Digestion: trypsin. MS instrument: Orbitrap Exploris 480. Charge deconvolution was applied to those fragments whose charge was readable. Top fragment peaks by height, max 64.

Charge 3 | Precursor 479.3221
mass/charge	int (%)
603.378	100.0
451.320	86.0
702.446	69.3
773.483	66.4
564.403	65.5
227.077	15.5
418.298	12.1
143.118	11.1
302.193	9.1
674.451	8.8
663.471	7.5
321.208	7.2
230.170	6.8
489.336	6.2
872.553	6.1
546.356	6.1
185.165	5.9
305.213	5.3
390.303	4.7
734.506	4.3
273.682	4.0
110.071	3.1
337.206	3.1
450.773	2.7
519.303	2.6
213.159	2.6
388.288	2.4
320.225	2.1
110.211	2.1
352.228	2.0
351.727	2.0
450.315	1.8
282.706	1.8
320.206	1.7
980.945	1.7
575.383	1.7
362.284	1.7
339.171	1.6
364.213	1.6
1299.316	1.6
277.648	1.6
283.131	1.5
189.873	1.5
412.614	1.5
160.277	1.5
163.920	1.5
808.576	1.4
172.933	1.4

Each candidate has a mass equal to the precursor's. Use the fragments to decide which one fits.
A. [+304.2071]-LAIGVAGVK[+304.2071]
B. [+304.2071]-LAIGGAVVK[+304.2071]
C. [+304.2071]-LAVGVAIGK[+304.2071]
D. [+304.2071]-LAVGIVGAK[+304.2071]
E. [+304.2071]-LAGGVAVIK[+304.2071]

E fits best. Matched b and y ions by option: 3 for A, 3 for B, 3 for C, 3 for D and 12 for E.

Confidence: secure
Fragment ions: 185.165 int(VI-CO), 213.159 int(VI), 282.706 y2²⁺, 305.213 whole tag, 390.303 a1, 418.298 b1, 451.320 y1, 489.336 b2, 546.356 b3, 564.403 y2, 575.383 a4, 603.378 b4, 663.471 y3, 674.451 a5, 702.446 b5, 734.506 y4, 773.483 b6, 872.553 b7